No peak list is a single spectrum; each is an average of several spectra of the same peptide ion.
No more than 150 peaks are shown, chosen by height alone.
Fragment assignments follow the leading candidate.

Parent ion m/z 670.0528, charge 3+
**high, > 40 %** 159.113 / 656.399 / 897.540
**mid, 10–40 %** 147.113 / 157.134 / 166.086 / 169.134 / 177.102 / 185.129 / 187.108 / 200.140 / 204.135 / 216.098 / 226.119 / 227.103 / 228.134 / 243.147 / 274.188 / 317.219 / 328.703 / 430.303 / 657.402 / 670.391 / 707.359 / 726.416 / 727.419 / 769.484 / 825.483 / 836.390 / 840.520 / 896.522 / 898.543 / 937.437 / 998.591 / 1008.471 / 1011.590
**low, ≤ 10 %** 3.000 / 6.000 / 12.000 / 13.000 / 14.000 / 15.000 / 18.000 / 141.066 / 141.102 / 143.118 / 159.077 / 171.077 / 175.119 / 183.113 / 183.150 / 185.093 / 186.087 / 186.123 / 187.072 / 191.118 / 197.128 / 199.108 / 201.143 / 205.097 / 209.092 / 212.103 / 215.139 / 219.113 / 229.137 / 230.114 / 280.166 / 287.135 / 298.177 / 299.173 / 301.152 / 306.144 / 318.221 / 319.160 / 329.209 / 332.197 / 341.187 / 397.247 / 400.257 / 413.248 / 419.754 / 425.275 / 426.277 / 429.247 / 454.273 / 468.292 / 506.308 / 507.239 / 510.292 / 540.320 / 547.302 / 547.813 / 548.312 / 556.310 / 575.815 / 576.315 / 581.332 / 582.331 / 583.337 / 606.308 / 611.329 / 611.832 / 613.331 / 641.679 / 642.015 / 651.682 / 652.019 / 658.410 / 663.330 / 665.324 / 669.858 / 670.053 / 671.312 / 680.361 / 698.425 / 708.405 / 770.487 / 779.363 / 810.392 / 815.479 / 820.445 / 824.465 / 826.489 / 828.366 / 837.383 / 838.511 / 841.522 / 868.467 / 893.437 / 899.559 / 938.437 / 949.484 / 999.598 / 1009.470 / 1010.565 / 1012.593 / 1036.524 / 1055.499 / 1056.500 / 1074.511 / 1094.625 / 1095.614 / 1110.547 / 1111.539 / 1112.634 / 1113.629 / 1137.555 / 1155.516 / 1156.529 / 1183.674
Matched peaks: 141.066 internal-TG-H2O | 147.113 y1 | 157.134 internal-AL-CO | 159.077 internal-TG | 159.113 y3 2+ | 185.093 internal-PS | 185.129 internal-AL | 186.087 internal-AN | 186.123 y2-H2O | 187.108 b2 | 199.108 internal-PE-CO | 204.135 y2 | 209.092 internal-PE-H2O | 212.103 internal-TGA-H2O | 216.098 internal-NT | 227.103 internal-PE | 230.114 internal-TGA | 243.147 internal-NK | 280.166 internal-PSI-H2O | 287.135 internal-ANT | 298.177 internal-PSI | 301.152 b3 | 317.219 y3 | 318.221 y3 iso1 | 328.703 y6 2+ | 329.209 y6 2+ iso1 | 397.247 internal-PSIV | 413.248 b8 2+ | 426.277 internal-KPSI | 429.247 b4 | 430.303 y4 | 510.292 internal-PEIIG | 547.302 b11-H2O 2+ | 547.813 b11-H2O 2+ iso1 | 548.312 b11-H2O 2+ iso2 | 556.310 b11 2+ | 575.815 b12-H2O 2+ | 576.315 b12-H2O 2+ iso1 | 582.331 internal-PSIVAN | 583.337 internal-PSIVAN iso1 | 611.329 b13-H2O 2+ | 611.832 b13-H2O 2+ iso1 | 613.331 b6 | 656.399 y6 | 657.402 y6 iso1 | 658.410 y6 iso2 | 670.053 precursor 3+ | 670.391 precursor 3+ iso1 | 698.425 a7 | 708.405 b7-H2O | 726.416 b7 | 727.419 b7 iso1 | 769.484 y7 | 770.487 y7 iso1 | 825.483 b8 | 826.489 b8 iso1 | 840.520 y8 | 841.522 y8 iso1 | 896.522 b9 | 897.540 y9 | 898.543 y9 iso1 | 899.559 y9 iso2 | 998.591 y10 | 999.598 y10 iso1 | 1010.565 b10 | 1095.614 y11-NH3 | 1112.634 y11 | 1113.629 y11 iso1 | 1183.674 y12
Leading candidate: SVNKPSIVANTGALPEIIGK
Confidence: 99%
Mods: none; Molecular formula: C89H154N24O28; Calculated monoisotopic mass: 2007.1364 Da; Share of listed intensity explained: 62%; Order taken from the database: S1-V2, P5-S6, P15-E16

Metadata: The biological material was derived from Escherichia coli. Fragmentation: HCD.